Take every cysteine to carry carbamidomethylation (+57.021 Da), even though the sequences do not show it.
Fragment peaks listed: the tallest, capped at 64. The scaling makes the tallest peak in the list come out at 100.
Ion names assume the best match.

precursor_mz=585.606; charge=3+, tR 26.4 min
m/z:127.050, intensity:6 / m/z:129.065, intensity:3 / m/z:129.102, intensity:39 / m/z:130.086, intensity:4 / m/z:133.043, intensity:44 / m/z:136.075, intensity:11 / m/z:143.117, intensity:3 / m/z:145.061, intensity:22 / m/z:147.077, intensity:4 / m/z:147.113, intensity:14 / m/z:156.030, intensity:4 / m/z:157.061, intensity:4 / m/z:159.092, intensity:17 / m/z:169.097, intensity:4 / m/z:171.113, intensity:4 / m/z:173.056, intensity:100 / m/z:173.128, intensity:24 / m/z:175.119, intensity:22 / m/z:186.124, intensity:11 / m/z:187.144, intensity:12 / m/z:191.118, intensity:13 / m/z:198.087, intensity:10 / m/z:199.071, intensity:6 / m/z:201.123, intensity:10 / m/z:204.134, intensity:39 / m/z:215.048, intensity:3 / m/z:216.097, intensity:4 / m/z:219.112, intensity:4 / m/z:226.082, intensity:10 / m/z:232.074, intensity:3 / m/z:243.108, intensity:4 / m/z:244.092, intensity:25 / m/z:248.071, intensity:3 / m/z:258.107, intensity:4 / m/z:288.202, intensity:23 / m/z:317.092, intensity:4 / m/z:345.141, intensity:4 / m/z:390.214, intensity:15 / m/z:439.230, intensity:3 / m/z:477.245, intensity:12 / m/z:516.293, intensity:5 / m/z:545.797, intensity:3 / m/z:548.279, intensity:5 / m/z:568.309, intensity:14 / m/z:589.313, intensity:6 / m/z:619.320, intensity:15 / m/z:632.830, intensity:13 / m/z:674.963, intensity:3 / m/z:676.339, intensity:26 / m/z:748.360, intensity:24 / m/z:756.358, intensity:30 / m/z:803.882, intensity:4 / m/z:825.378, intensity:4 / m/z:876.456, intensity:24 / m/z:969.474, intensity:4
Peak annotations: 147.113 y1 +K | 204.134 y2 +G | 390.214 y3 +W | 477.245 y4 +S | 548.279 y5 +A | 619.320 y6 +A | 748.360 y7 +E | 876.456 y8 +K | 545.797 y10++ +TL | 589.313 y11++ +S | 632.830 y12++ +S | 676.339 y13++ +S | 756.358 y14++ +C | 173.056 b2 +DG | 244.092 b3 +A | 129.102 y1-H2O | 130.086 y1-NH3 | 186.124 y2-H2O | 226.082 b3-H2O | 145.061 a2 | 216.097 a3 | 129.065 int. GA | 232.074 int. AC | 248.071 int. CS | 133.043 imm. C(cam) | 159.092 imm. W
Peptide call: DGACSSSTLKEAASWGK
Probability correct: 99%
Modifications: only the fixed ones
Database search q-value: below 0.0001
Protein match: Deoxyhypusine synthase-like protein (CC_0359, Q9AB72)
Order not shown by the fragments: D1-G2, T8-L9

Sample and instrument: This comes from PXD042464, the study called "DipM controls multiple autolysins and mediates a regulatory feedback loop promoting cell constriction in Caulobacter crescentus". The sample under study is from Caulobacter vibrioides. Sample details: strain: NA1000 derivative; material: cells; extract: anti-FLAG co-immunoprecipitation after formaldehyde crosslinking. Proteins were digested with trypsin. Instrument: Q Exactive Plus, HCD.